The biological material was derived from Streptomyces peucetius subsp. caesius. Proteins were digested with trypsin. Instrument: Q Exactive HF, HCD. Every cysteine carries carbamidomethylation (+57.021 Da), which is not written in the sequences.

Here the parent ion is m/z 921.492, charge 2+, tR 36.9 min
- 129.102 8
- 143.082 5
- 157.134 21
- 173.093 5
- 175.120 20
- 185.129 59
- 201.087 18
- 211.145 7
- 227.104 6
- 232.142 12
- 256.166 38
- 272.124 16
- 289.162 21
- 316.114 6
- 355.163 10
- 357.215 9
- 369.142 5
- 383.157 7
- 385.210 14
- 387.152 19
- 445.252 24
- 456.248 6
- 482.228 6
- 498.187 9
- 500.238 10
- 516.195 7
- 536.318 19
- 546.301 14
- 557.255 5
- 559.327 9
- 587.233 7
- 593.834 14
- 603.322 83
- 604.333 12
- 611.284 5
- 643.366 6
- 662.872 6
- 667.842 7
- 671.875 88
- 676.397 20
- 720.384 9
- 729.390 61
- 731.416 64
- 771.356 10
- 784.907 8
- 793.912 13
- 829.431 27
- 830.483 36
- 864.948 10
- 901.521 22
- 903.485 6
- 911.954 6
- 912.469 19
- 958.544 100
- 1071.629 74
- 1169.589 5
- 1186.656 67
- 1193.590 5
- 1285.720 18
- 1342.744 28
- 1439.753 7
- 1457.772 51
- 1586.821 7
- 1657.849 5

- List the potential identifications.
  LAAEN(+0.98)GVDLGAVKGTGVGGR [0.99]

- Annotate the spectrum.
  175.120 y1 +R; 232.142 y2 +G; 289.162 y3 +G; 445.252 y5 +GV; 546.301 y6 +T; 603.322 y7 +G; 731.416 y8 +K; 830.483 y9 +V; 901.521 y10 +A; 958.544 y11 +G; 1071.629 y12 +L; 536.318 y12++; 1186.656 y13 +D; 593.834 y13++; 1285.720 y14 +V; 643.366 y14++; 1342.744 y15 +G; 671.875 y15++; 1457.772 y16 +N(+0.98); 729.390 y16++; 1586.821 y17 +E; 793.912 y17++; 1657.849 y18 +A; 829.431 y18++; 864.948 y19++ +A; 185.129 b2 +LA; 256.166 b3 +A; 385.210 b4 +E; 500.238 b5 +N(+0.98); 557.255 b6 +G; 771.356 b8 +VD; 662.872 y15-H2O++; 1439.753 y16-H2O; 720.384 y16-H2O++; 784.907 y17-H2O++; 482.228 b5-H2O; 157.134 a2; 357.215 a4; 143.082 internal AA; 173.093 internal AE-CO; 201.087 internal AE; 272.124 internal AAE; 316.114 internal AEN(+0.98); 387.152 internal AAEN(+0.98)

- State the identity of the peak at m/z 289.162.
  At m/z 289.162: y3, corresponding to the last 3 residues (GGR), charge 1+.

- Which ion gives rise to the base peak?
  m/z 958.544, ion y11, the last 11 residues (GAVKGTGVGGR), charge 1+.